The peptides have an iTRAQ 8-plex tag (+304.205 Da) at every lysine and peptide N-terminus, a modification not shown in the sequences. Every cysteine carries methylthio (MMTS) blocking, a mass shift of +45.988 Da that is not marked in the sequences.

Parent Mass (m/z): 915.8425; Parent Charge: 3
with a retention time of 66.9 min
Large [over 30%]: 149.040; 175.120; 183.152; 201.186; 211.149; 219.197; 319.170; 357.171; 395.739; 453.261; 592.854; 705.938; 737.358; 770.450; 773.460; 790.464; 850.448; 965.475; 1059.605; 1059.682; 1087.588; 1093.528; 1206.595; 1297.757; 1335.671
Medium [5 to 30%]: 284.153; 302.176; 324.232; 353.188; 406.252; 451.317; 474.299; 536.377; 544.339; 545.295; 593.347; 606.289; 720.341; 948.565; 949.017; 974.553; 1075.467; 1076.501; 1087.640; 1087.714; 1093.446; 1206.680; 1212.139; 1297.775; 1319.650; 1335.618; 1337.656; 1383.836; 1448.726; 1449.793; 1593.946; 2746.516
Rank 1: TLRDPSLPLLELQDIMTSVSGR
Confidence in the match: high
PTMs: only the fixed ones
Chemical formula: C112[13C]7H205N32[15N]O38S
Calculated monoisotopic mass: 2744.5049 Da
Mass error: +0.3 ppm
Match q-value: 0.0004
Source protein: Acetyl-CoA carboxylase 1 (ACACA, Q13085)
Location: 888-909
Precursor neutral mass: 2744.506 Da
Peak assignments:
175.120,y1
319.170,y3
737.358,y7
850.448,y8
965.475,y9
1093.528,y10
1206.595,y11
1335.671,y12
1448.726,y13
406.252,b1
790.464,b4
395.739,b4++
974.553,b6
1087.640,b7
592.854,b8++
1297.775,b9
705.938,b10++
770.450,b11++
720.341,y7-NH3
1076.501,y10-NH3
773.460,b4-NH3

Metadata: Sample source (organism): Homo sapiens. The sample was digested using trypsin. The experiment used TripleTOF 5600 as its mass spectrometer.